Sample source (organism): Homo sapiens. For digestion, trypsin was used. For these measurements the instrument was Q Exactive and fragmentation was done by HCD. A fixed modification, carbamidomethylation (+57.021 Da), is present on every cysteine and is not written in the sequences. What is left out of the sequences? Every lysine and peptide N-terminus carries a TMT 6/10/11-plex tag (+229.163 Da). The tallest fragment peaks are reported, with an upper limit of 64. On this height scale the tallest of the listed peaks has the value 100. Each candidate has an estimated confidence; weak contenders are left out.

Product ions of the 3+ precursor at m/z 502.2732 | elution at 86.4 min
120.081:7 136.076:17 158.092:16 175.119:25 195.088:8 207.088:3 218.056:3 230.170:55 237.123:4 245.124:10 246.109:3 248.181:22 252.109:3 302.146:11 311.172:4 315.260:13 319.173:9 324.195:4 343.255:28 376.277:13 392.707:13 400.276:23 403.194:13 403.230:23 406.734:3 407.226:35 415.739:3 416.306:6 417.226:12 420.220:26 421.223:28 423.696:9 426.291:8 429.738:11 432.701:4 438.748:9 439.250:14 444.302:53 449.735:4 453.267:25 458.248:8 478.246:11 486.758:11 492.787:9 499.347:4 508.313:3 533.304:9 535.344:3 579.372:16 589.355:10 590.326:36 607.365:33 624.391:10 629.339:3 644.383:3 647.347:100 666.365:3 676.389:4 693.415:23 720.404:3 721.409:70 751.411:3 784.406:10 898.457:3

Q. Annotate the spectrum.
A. y1 +R 175.119, y3 +GS 319.173, y4 +T 420.220, y5 +I 533.304, y6 +G 590.326, y7 +G 647.347, y8 +H 784.406, y8²⁺ 392.707, y9 +N 898.457, b1 +L 343.255, b2 +T 444.302, b3 +Y 607.365, b4 +N 721.409, b5²⁺ +H 429.738, b6²⁺ +G 458.248, b7²⁺ +G 486.758, y1-NH3 158.092, y2-NH3 245.124, y3-NH3 302.146, y4-NH3 403.194, y7-H2O 629.339, b2-H2O 426.291, b3-H2O 589.355, b5-NH3²⁺ 421.223, b7-NH3²⁺ 478.246, a1 315.260, a2 416.306, a3 579.372, a4 693.415, int. HG 195.088, int. TGS 246.109, int. NH 252.109, Imm-Y 136.076, tag ion 230.170

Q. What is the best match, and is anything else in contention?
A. LTYNHGGITGSR (confident)

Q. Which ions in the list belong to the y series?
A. y1, y3, y4, y5, y6, y7, y8 and y9.